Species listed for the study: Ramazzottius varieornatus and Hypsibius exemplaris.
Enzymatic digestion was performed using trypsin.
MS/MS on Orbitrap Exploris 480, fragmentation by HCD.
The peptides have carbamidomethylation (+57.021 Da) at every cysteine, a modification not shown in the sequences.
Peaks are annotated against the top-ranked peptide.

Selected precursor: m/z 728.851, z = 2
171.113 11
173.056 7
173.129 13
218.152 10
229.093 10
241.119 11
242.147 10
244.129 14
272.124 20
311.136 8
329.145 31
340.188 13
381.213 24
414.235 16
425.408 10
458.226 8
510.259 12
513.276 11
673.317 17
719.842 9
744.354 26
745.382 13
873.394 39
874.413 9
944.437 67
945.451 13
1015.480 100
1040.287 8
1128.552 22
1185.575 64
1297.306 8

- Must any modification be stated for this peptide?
  No.

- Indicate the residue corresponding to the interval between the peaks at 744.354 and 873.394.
  The step is 129.040; glutamate (E) has residue mass 129.043 and matches it.

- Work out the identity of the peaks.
  internal GL at 171.113; b2 at 173.056; y2 at 218.152; internal GLA at 242.147; a3 at 244.129; b3 at 272.124; b4-H2O at 311.136; b4 at 329.145; y3 at 381.213; y4 at 510.259; y5 at 673.317; precursor-H2O^2 at 719.842; y6 at 744.354; y7 at 873.394; y8 at 944.437; y9 at 1015.480; y10 at 1128.552; y11 at 1185.575

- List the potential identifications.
  DGVGLAAEAYEYAK - confident

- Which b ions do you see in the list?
  b2, b3 and b4.